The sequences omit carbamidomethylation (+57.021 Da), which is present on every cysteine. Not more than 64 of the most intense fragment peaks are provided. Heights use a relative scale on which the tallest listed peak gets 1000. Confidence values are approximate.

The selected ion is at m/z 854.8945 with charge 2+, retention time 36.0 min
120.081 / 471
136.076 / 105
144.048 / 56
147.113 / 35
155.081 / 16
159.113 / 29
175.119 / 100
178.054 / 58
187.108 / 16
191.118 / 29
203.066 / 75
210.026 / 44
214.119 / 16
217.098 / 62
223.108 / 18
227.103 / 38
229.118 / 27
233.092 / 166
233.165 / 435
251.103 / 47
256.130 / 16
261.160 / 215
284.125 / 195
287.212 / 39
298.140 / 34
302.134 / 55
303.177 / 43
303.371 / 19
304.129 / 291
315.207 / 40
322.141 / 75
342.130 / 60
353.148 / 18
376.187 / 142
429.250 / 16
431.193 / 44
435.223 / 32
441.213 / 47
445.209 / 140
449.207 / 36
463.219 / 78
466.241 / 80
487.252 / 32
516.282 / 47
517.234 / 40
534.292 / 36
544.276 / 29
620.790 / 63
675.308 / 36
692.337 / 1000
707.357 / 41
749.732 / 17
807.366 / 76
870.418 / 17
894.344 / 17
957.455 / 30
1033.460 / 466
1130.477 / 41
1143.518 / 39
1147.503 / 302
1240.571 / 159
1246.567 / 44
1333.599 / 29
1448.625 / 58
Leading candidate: FIDSVNPEDPEYQR
ID confidence: 99%
Modifications: none
Formula: C75H109N19O27
Calculated monoisotopic mass: 1707.7740 Da
Precursor mass error: +0.2 ppm
Share of listed intensity explained: 72%
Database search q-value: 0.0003
Observed mass: 1707.774 Da
Identified fragments:
120.081 / 471 (Imm-F)
136.076 / 105 (Imm-Y)
144.048 / 56 (?)
147.113 / 35 (?)
155.081 / 16 (?)
159.113 / 29 (int(SV-CO))
175.119 / 100 (y1)
178.054 / 58 (?)
187.108 / 16 (int(SV))
191.118 / 29 (?)
203.066 / 75 (int(DS))
210.026 / 44 (?)
214.119 / 16 (int(VN))
217.098 / 62 (?)
223.108 / 18 (?)
227.103 / 38 (int(PE))
229.118 / 27 (int(ID))
233.092 / 166 (?)
233.165 / 435 (a2)
251.103 / 47 (?)
256.130 / 16 (?)
261.160 / 215 (b2)
284.125 / 195 (int(DSV-H2O))
287.212 / 39 (?)
298.140 / 34 (?)
302.134 / 55 (int(DSV))
303.177 / 43 (y2)
303.371 / 19 (?)
304.129 / 291 (?)
315.207 / 40 (?)
322.141 / 75 (?)
342.130 / 60 (int(PED))
353.148 / 18 (?)
376.187 / 142 (b3)
429.250 / 16 (?)
431.193 / 44 (?)
435.223 / 32 (a4)
441.213 / 47 (?)
445.209 / 140 (b4-H2O)
449.207 / 36 (?)
463.219 / 78 (b4)
466.241 / 80 (y3)
487.252 / 32 (?)
516.282 / 47 (?)
517.234 / 40 (y8^2+)
534.292 / 36 (?)
544.276 / 29 (b5-H2O)
620.790 / 63 (?)
675.308 / 36 (y5-NH3)
692.337 / 1000 (y5)
707.357 / 41 (?)
749.732 / 17 (?)
807.366 / 76 (y6)
870.418 / 17 (?)
894.344 / 17 (?)
957.455 / 30 (?)
1033.460 / 466 (y8)
1130.477 / 41 (y9-NH3)
1143.518 / 39 (?)
1147.503 / 302 (y9)
1240.571 / 159 (?)
1246.567 / 44 (y10)
1333.599 / 29 (y11)
1448.625 / 58 (y12)

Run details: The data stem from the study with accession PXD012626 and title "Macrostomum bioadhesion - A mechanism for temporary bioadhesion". Taxonomy: Macrostomum lignano. Recorded for this sample: strain: DV1; material: tail tissue; extract: deglycosylated. The enzyme used for digestion was trypsin. Precursors were fragmented using HCD; instrument: Q Exactive.